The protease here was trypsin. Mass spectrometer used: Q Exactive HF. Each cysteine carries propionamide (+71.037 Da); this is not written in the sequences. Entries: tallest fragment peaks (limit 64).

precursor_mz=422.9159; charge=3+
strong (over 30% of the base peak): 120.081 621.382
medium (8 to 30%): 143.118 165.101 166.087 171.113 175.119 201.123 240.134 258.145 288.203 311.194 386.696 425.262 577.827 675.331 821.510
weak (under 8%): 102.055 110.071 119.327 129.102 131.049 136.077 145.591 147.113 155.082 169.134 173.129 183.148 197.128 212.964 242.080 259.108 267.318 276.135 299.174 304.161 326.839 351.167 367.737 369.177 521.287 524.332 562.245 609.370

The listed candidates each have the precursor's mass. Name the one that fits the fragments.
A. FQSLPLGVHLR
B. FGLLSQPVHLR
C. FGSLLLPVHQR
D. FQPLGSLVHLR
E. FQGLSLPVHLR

E; FQGLSLPVHLR. Matched ions (b and y): 5 for A, 6 for B, 1 for C, 5 for D and 9 for E.

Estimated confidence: high
Peaks accounted for: 175.119: y(1)+ | 288.203: y(2)+ | 425.262: y(3)+ | 524.332: y(4)+ | 621.382: y(5)+ | 311.194: y(5)++ | 367.737: y(6)++ | 821.510: y(7)+ | 276.135: b(2)+ | 259.108: b(2)-NH3+ | 143.118: internal GL-CO | 169.134: internal PV-CO | 171.113: internal GL | 173.129: internal LS-CO | 197.128: internal PV | 201.123: internal LS | 240.134: internal GLS-H2O | 258.145: internal GLS | 299.174: internal QGL | 110.071: Imm-H | 120.081: Imm-F